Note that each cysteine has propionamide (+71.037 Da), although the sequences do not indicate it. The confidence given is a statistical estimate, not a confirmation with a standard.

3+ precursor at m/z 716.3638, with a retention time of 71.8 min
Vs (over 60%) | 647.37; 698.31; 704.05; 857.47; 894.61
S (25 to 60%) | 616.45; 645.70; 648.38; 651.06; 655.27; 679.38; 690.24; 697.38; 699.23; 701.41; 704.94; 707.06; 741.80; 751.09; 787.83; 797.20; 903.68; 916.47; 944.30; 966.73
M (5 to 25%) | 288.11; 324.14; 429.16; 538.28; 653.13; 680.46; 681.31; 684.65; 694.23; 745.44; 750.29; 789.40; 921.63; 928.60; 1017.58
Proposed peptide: AGNVNVDFVTADSPIPFDIR
Posterior probability: 90%
PTMs: none; Calculated mass: 2146.0695 Da; Mass error: +0.0 ppm; Bond coverage: 9 of 19; Precursor neutral mass: 2146.070 Da; Stretches of unproven order: A1-V4, N5-V6, D7-V9, A11-D12, P16-D18, I19-R20
Ions assigned:
ion	m/z
y2	288.11
b4-18 or y5^2+	324.14
y7^2+	429.16
b6-17	538.28
y11^2+	616.45
b13^2+	645.70
y5	647.37
y5 13C	648.38
b14^2+	694.23
b15-18^2+	741.80
b15^2+	751.09
a8	789.40
y14^2+	797.20
y7	857.47
y16^2+	903.68
b9	916.47
b18-18^2+	921.63
y8	944.30
b10	1017.58

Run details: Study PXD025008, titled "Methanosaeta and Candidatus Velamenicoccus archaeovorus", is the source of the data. Sample conditions: run type: fraction series; organism: Methanosaeta and Candidatus Velamenicoccus archaeovorus (enrichment culture); material: cells; medium: methanogenic medium with limonene as carbon source; extract: 10 000 S pellet (10kS cells); fraction: gel slice 02. Digest: trypsin. Instrument = LTQ Orbitrap Velos; fragmentation = CID. Low-resolution MS/MS; allow 0.5 m/z on fragment masses.